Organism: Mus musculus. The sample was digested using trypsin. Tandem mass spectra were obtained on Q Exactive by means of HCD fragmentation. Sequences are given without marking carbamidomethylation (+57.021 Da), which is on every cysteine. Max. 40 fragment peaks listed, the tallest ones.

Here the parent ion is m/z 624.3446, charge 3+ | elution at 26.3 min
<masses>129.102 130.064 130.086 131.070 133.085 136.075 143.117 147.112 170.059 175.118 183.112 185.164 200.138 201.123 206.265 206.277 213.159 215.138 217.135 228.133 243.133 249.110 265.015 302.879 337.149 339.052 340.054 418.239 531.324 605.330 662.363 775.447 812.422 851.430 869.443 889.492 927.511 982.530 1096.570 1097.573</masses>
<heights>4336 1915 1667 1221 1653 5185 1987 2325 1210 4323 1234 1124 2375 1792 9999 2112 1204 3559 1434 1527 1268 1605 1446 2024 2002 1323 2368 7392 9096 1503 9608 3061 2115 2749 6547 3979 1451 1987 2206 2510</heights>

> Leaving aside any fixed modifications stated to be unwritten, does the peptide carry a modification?
Yes, record deamidation on Q1.

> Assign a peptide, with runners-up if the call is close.
Q[Deamidated]ISRPSAAGINLMIGSVR
Estimated confidence: near certain

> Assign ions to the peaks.
175.118  y1+
183.112  internal IS-H2O
200.138  internal IN-CO
201.123  internal IS
215.138  a2+
228.133  internal IN
243.133  b2+
418.239  y4+
531.324  y5+
605.330  b12++
662.363  y6+
775.447  y7+
812.422  b8+
851.430  b9-H2O+
869.443  b9+
889.492  y8+
982.530  b10+
1096.570  b11+
1097.573  b11+ iso1

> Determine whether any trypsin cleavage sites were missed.
The peptide contains none.

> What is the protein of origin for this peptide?
ATP-dependent RNA helicase A (Dhx9, O70133), residues 1138 to 1155.

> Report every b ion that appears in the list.
b2, b8, b9, b10, b11 and b12.